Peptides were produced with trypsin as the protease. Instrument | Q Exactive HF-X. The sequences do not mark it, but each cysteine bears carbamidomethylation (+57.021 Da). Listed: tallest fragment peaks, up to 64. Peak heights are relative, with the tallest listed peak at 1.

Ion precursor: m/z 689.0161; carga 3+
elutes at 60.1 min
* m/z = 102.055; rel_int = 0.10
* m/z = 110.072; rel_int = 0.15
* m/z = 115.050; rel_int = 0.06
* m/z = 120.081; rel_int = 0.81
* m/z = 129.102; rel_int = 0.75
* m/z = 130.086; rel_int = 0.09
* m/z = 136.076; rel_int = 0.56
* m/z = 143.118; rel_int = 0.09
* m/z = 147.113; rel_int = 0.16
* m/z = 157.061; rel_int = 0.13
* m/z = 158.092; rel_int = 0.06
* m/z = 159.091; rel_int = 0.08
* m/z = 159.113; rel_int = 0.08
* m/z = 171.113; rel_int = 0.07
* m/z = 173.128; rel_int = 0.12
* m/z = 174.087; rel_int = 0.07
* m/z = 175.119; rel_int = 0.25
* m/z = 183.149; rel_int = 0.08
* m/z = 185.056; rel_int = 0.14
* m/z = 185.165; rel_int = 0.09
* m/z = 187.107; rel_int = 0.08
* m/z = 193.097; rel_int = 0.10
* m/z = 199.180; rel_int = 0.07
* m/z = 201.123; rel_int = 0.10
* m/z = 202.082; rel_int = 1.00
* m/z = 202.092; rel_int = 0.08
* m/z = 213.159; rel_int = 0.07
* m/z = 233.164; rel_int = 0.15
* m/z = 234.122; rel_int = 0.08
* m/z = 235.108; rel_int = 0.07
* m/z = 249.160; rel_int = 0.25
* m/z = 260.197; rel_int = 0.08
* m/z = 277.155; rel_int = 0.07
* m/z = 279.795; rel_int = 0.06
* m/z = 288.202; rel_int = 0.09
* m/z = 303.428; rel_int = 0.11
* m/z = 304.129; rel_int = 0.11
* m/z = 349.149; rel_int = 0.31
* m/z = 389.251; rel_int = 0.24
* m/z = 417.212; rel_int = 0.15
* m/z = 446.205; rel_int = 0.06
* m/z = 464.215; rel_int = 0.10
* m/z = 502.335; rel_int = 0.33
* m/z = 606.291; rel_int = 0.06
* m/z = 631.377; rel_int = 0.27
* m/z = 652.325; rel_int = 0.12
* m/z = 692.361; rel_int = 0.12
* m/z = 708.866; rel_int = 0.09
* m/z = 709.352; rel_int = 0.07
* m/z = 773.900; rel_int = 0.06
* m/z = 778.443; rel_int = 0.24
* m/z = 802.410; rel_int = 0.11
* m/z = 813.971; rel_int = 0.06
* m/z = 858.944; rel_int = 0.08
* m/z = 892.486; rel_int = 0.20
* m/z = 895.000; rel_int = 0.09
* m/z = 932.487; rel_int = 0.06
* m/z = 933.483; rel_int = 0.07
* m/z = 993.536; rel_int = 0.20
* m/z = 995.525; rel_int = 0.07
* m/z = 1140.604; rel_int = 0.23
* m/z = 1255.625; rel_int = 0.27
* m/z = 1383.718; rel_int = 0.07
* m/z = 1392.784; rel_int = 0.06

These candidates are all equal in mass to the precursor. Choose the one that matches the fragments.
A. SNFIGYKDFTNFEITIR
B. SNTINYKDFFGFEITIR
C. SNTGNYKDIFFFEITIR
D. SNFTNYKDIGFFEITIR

SNFIGYKDFTNFEITIR, candidate A. Number of matched b and y ions: 18 for A, 8 for B, 8 for C and 10 for D.

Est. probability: 99%
Explained peaks:
y1: 175.119
y2: 288.202
y3: 389.251
y4: 502.335
y5: 631.377
y6: 778.443
y7: 892.486
y8: 993.536
y9: 1140.604
y10: 1255.625
y11: 1383.718
y11(2+): 692.361
y12(2+): 773.900
y13(2+): 802.410
y14(2+): 858.944
y15(2+): 932.487
b2: 202.082
b3: 349.149
y1-NH3: 158.092
b2-NH3: 185.056
a2: 174.087
int(IG-CO): 143.118
int(IG): 171.113
int(GYKD): 464.215
immonium E: 102.055
immonium F: 120.081
immonium Y: 136.076